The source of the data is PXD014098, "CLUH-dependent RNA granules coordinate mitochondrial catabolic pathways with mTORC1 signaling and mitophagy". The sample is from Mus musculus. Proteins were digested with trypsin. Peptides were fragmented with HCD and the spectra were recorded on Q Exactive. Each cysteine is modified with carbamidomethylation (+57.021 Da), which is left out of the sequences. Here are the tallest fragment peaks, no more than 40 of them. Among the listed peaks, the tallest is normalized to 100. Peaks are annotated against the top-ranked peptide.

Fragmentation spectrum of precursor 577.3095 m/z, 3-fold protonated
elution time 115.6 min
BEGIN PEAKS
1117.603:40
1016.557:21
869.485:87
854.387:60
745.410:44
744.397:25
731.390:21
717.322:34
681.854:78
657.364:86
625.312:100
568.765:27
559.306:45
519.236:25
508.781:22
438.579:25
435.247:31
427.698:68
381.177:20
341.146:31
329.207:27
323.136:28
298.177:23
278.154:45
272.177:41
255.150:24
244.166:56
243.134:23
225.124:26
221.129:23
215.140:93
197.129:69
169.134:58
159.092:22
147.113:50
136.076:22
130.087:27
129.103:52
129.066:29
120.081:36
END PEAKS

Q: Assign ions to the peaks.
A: 147.11 y1 | 244.17 y2 | 329.21 y6²⁺ | 869.49 y8 | 435.25 y8²⁺ | 1016.56 y9 | 508.78 y9²⁺ | 1117.60 y10 | 559.31 y10²⁺ | 657.36 y12²⁺ | 744.40 y14²⁺ | 243.13 b2 | 129.10 y1-H2O | 130.09 y1-NH3 | 225.12 b2-H2O | 215.14 a2 | 169.13 int. PV-CO | 197.13 int. PV | 298.18 int. PVT | 120.08 imm(F)

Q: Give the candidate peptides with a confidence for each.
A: ELSSPVTFPDGRSIPK 85%; alternatively ELSSPVTFPDGRSLPK 15%
These differ only by I and L, which have the same mass.

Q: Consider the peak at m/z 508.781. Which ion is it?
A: Peak m/z 508.781 -> y9²⁺: the last 9 residues (FPDGRSIPK), charge 2+.